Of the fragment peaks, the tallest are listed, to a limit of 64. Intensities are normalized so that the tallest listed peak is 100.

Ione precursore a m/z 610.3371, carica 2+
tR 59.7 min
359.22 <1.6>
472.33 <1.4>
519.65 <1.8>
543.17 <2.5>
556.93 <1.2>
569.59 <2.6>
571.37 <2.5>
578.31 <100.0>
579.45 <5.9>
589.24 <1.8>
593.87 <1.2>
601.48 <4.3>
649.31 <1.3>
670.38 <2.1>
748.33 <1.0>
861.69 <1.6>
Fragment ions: b1 +[TMT6plex]-E 359.22, b2 +L 472.33, b3 +V 571.37, b4 +V 670.38, parent-H2O++ 601.48
Peptide: [TMT6plex]-ELVVGGM[Oxidation]NR (very likely)
Mods: a TMT 6/10/11-plex tag on the N-terminus and oxidation on M7 | Precursor mass error: +0.2 ppm | Backbone bonds with an ion: 4 of 8 | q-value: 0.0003 | Source protein: Lysine--tRNA ligase (PAPYR_3512, A0ABQ8UMQ7) | Species: Paratrimastix pyriformis | Precursor neutral mass: 1218.660 Da

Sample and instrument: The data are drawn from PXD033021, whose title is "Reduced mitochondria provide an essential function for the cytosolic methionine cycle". This one is from Paratrimastix pyriformis. Conditions of this sample: material: cells; tmt channels: differential centrifugation subcellular fractions (LOPIT). The protease used was trypsin. The mass spectrometer used was Orbitrap Fusion, with CID as the fragmentation method. The fragment scans are low resolution (about ±0.5 m/z).